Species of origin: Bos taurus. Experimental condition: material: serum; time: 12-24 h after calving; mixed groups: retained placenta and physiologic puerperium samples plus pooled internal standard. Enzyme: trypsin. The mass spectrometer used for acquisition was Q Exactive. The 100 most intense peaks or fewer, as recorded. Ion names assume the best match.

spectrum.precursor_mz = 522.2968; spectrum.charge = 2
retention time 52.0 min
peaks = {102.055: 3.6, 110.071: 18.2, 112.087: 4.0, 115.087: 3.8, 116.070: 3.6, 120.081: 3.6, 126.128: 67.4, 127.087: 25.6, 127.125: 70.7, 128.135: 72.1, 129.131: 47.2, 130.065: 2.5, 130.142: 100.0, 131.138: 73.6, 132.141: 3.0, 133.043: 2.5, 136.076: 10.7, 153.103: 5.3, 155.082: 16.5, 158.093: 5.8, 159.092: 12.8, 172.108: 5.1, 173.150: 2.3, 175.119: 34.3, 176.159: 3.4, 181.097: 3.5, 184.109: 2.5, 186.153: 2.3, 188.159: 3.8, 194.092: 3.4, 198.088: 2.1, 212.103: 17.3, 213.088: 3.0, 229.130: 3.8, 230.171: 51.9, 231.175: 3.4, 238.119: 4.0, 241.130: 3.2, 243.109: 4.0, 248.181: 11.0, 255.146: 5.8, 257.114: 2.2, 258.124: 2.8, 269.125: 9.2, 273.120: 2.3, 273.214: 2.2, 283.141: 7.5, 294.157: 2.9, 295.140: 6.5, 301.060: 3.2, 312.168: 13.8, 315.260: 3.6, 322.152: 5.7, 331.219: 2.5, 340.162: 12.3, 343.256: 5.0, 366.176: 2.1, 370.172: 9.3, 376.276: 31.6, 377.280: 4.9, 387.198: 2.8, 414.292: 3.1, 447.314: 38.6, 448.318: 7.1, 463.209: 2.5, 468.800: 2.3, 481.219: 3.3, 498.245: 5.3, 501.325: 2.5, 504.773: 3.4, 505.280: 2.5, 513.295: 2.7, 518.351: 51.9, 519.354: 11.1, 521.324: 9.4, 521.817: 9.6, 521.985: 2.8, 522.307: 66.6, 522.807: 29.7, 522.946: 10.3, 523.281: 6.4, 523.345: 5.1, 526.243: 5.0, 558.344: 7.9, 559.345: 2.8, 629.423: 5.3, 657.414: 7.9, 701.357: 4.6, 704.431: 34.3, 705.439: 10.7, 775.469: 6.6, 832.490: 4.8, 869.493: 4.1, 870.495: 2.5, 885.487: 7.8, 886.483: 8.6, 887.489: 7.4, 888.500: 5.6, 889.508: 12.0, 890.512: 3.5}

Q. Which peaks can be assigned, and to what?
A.
reporter ion: 126.128
reporter ion: 127.125
reporter ion: 128.135
reporter ion: 129.131
reporter ion: 130.142
reporter ion: 131.138
reporter ion M+1: 132.141
b2: 155.082
W immonium: 159.092
a3: 184.109
b3-H2O: 194.092
b3: 212.103
tag ion: 230.171
tag ion M+1: 231.175
a4: 241.130
int AW: 258.124
b4: 269.125
int PGGA: 283.141
a5: 312.168
b5-H2O: 322.152
b5: 340.162
y1: 376.276
y1 M+1: 377.280
y2: 447.314
y2 M+1: 448.318
a6: 498.245
y3-NH3: 501.325
precursor-H2O²⁺: 513.295
y3: 518.351
y3 M+1: 519.354
b6: 526.243
y4: 704.431
y4 M+1: 705.439
y5: 775.469
y6: 832.490
y7: 889.508
y7 M+1: 890.512

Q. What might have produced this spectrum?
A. GPGGAWAAK[TMT6plex], 0.99

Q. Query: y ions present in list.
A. y1, y2, y3, y4, y5, y6 and y7.

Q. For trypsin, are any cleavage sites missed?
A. No.

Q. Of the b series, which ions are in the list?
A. b2, b3, b4, b5 and b6.

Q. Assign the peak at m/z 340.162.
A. What appears at m/z 340.162 is b5, namely the first 5 residues (GPGGA), charge 1+.